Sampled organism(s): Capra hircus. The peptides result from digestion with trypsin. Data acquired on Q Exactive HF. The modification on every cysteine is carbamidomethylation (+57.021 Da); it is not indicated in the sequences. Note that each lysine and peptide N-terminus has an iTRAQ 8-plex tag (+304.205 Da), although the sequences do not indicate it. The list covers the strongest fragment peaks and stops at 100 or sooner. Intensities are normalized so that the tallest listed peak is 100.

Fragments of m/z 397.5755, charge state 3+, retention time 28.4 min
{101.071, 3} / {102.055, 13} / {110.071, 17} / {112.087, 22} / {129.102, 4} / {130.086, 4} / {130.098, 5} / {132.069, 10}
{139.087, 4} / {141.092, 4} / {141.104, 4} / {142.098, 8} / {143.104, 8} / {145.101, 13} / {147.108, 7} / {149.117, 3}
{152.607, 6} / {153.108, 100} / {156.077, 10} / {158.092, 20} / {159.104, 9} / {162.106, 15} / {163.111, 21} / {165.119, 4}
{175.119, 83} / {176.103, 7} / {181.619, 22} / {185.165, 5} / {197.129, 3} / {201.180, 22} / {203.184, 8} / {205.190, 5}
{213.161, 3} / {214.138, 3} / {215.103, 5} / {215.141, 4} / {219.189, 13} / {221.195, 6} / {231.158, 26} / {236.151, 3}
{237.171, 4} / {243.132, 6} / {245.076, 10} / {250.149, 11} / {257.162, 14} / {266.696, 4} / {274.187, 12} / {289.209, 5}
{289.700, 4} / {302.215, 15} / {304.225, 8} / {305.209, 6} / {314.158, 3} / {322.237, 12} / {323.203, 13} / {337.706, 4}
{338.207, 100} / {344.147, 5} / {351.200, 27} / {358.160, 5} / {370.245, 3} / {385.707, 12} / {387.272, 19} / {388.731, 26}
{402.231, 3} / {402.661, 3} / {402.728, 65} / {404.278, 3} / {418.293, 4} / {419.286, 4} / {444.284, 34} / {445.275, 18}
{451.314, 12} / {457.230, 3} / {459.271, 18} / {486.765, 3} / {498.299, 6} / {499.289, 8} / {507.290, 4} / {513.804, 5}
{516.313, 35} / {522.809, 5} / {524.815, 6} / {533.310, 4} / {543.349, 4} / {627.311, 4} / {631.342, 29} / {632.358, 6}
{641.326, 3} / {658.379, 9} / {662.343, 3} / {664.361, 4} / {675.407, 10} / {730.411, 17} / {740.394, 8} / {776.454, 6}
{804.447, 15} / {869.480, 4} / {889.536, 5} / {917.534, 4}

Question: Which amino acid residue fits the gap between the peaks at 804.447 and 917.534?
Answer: It works out to 113.087, which fits leucine or isoleucine (L/I) (residue mass 113.084).

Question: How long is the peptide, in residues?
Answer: It has 7 residues.

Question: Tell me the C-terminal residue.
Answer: R = arginine.

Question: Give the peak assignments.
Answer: 175.119: y1, 274.187: y2, 387.272: y3, 516.313: y4, 631.342: y5, 730.411: y6, 231.158: b1++, 675.407: b3, 338.207: b3++, 804.447: b4, 402.728: b4++, 917.534: b5, 459.271: b5++, 158.092: y1-NH3, 257.162: y2-NH3, 370.245: y3-NH3, 498.299: y4-H2O, 499.289: y4-NH3, 250.149: y4-NH3++, 543.349: b2-NH3, 658.379: b3-NH3, 776.454: a4, 889.536: a5, 185.165: LV-CO internal, 213.161: LV internal, 215.103: VN[+0.9840] internal, 215.141: EL-CO internal, 243.132: EL internal, 245.076: N[+0.9840]E internal, 344.147: VN[+0.9840]E internal, 358.160: N[+0.9840]EL internal, 457.230: VN[+0.9840]EL internal, 102.055: immonium E, 112.087: immonium R-NH3

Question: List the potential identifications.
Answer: RVN[+0.9840]ELVR
Estimated confidence: 0.99